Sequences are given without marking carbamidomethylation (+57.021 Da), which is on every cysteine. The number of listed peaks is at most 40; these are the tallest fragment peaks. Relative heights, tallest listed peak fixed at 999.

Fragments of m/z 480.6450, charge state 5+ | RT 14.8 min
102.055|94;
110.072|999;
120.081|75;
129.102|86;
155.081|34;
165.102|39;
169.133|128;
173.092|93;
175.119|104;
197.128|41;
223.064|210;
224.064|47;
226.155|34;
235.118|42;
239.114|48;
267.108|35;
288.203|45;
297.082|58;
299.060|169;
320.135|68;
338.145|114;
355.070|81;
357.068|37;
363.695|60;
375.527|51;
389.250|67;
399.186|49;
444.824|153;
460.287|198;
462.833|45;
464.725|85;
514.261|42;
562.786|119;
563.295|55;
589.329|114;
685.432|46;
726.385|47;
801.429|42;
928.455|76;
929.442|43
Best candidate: AEHPKTHVTHHPVSDHEATLR [confident]
Modified residues: none; Elemental formula: C103H159N35O32; Precursor error: -0.2 ppm; Explained intensity: 71%; Backbone bonds with an ion: 11 of 20; Order not shown by the fragments: A1-H3, P4-K5, T6-H11, S14-D15
Peak labels: 102.055 (E immonium) | 110.072 (H immonium) | 169.133 (PV-CO internal) | 173.092 (a2) | 175.119 (y1) | 197.128 (PV internal) | 226.155 (PK internal) | 235.118 (HP internal) | 239.114 (TH internal) | 267.108 (EH internal) | 288.203 (y2) | 320.135 (b3-H2O) | 338.145 (b3) | 363.695 (y6++) | 375.527 (y10+++) | 389.250 (y3) | 399.186 (PVSD internal) | 460.287 (y4) | 464.725 (y8++) | 514.261 (y9++) | 562.786 (y10++) | 563.295 (b5) | 589.329 (y5) | 726.385 (y6) | 928.455 (y8)

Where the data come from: Sampled organism(s): Homo sapiens. Conditions of this sample: material: breast tumor biopsy tissue; clinical group: breast adenocarcinoma. The method of fragmentation was HCD.